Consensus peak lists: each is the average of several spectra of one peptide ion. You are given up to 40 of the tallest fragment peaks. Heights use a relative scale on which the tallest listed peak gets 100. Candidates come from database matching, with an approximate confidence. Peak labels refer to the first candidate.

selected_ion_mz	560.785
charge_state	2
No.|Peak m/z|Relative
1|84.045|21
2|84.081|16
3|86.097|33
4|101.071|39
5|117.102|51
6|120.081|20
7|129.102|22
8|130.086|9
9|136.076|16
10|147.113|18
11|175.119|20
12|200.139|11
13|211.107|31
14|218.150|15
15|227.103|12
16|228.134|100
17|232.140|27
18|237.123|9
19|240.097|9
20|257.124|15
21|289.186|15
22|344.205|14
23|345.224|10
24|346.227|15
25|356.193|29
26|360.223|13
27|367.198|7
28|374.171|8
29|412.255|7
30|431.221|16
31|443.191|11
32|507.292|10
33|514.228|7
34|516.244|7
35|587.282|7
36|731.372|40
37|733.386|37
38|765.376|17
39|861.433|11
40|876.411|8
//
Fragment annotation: 147.113 (y1), 218.150 (y2), 289.186 (y3), 360.223 (y4), 507.292 (y5), 765.376 (y7), 228.134 (b2), 356.193 (b3), 129.102 (y1-H2O), 130.086 (y1-NH3), 876.411 (y8-NH3), 211.107 (b2-NH3), 200.139 (a2), 84.045 (imm(E-H2O)), 84.081 (imm(K-NH3)), 101.071 (imm(Q)), 120.081 (imm(F))
Putative peptide: VQQP[Dioxidation]EFAAAK, high
PTMs: dioxidation on P4 | Calculated mass: 1119.5560 Da | Matched intensity: 50% | Bond coverage: 7 of 9 | Protein match: Isocitrate lyase (aceA, P0A9G6) | Location: 382-391 | Protein's organism: Escherichia coli | Order not shown by the fragments: V1-Q2, P4-E5

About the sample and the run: The sample was obtained from Escherichia coli. Fragment ions were generated by HCD.